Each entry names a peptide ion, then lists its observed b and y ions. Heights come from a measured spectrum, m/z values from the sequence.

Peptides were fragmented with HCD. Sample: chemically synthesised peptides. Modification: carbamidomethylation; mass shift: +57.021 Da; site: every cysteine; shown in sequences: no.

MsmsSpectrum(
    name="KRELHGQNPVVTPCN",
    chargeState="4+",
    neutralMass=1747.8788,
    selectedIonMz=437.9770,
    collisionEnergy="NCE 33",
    mz_values=np.array([133.061, 285.203, 293.091, 321.842, 332.698, 354.193, 361.209, 387.216, 390.144, 414.246, 420.239, 425.238, 453.921, 482.260, 486.272, 491.192, 527.330, 530.786, 580.320, 629.854, 664.389, 680.378, 721.410, 849.469, 963.512]),
    intensity_values=np.array([18, 1, 6, 2, 2, 2, 1, 1, 24, 1, 1, 5, 2, 100, 1, 2, 1, 8, 14, 8, 2, 5, 1, 1, 1]),
    ion=["y1", "b2", "y2", "b8^3+", "b5^2+", "b9^3+", "b6^2+", "b10^3+", "y3", "b3", "b11^3+", "b7^2+", "b12^3+", "b8^2+", "b13^3+", "y4", "b4", "b9^2+", "b10^2+", "b11^2+", "b5", "b12^2+", "b6", "b7", "b8"]
)

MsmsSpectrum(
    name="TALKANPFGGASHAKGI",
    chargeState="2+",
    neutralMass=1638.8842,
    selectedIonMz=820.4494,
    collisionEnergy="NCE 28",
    mz_values=np.array([173.092, 286.176, 317.218, 388.255, 414.271, 485.308, 525.314, 599.351, 612.346, 626.825, 662.344, 677.865, 683.383, 726.391, 734.407, 740.405, 754.902, 769.926, 797.426, 843.472, 900.494, 944.495, 1028.552, 1041.548, 1115.584, 1155.591, 1226.628, 1252.643, 1323.680, 1354.723, 1467.807]),
    intensity_values=np.array([23, 19, 37, 20, 18, 37, 13, 54, 13, 13, 20, 42, 3, 95, 38, 8, 27, 4, 27, 7, 6, 10, 5, 100, 6, 51, 58, 10, 17, 11, 3]),
    ion=["b2", "b3", "y3", "y4", "b4", "b5", "y5", "b6", "y6", "b13^2+", "b14^2+", "y14^2+", "y7", "b15^2+", "y15^2+", "y8", "b16^2+", "y16^2+", "y9", "b8", "b9", "y10", "b11", "y11", "b12", "y12", "y13", "b13", "b14", "y14", "y15"]
)

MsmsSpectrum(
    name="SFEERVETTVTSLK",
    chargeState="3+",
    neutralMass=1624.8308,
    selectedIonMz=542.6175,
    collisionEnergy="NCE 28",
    mz_values=np.array([147.113, 235.108, 260.197, 324.700, 325.151, 347.229, 364.150, 374.685, 375.224, 439.206, 448.277, 489.730, 493.193, 547.345, 567.330, 631.851, 648.393, 649.294, 696.372, 748.362, 749.440, 769.907, 877.405, 878.483, 977.551, 978.453, 1079.500]),
    intensity_values=np.array([2, 10, 1, 1, 1, 2, 1, 1, 1, 1, 5, 1, 1, 3, 3, 19, 3, 1, 100, 1, 5, 8, 2, 1, 1, 1, 1]),
    ion=["y1", "b2", "y2", "y6^2+", "b5^2+", "y3", "b3", "b6^2+", "y7^2+", "b7^2+", "y4", "b8^2+", "b4", "y5", "y10^2+", "y11^2+", "y6", "b5", "y12^2+", "b6", "y7", "y13^2+", "b7", "y8", "y9", "b8", "b9"]
)

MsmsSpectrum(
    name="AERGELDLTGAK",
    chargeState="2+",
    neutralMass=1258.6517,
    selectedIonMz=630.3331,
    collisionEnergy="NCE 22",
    mz_values=np.array([147.113, 218.150, 275.171, 357.188, 376.219, 489.303, 521.762, 530.293, 543.252, 557.280, 604.330, 717.414, 771.363, 884.447, 903.478, 985.495, 1042.516, 1113.553]),
    intensity_values=np.array([41, 10, 30, 10, 17, 92, 15, 54, 16, 14, 10, 19, 100, 18, 15, 21, 25, 40]),
    ion=["y1", "y2", "y3", "b3", "y4", "y5", "b10^2+", "y10^2+", "b5", "b11^2+", "y6", "y7", "b7", "b8", "y9", "b9", "b10", "b11"]
)

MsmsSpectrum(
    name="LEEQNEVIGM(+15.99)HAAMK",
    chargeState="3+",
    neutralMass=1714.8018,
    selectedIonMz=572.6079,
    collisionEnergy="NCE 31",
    mz_values=np.array([147.113, 243.134, 372.177, 381.175, 437.717, 487.252, 551.773, 608.794, 672.824, 704.322, 719.835, 737.345, 743.321, 761.343, 801.866, 842.389, 874.427, 973.496]),
    intensity_values=np.array([71, 100, 16, 18, 18, 35, 13, 19, 27, 20, 19, 70, 23, 80, 36, 17, 54, 23]),
    ion=["y1", "b2", "b3", "y7^2+", "y8^2+", "y9^2+", "y10^2+", "y11^2+", "y12^2+", "y6", "b13^2+", "y13^2+", "b6", "y7", "y14^2+", "b7", "y8", "y9"]
)

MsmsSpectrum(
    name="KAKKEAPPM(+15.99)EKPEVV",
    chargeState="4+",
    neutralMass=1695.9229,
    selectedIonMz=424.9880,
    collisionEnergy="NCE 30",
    mz_values=np.array([118.086, 200.139, 217.155, 284.176, 328.234, 328.708, 377.235, 425.761, 443.250, 451.252, 456.329, 494.266, 499.279, 527.289, 563.800, 585.372, 627.847, 656.409, 740.895, 753.462]),
    intensity_values=np.array([100, 9, 4, 8, 6, 10, 46, 27, 5, 6, 4, 34, 10, 34, 37, 4, 19, 39, 27, 7]),
    ion=["y1", "b2", "y2", "b8^3+", "b3", "b6^2+", "b7^2+", "b8^2+", "y4", "b12^3+", "b4", "b13^3+", "b9^2+", "b14^3+", "b10^2+", "b5", "b11^2+", "b6", "b13^2+", "b7"]
)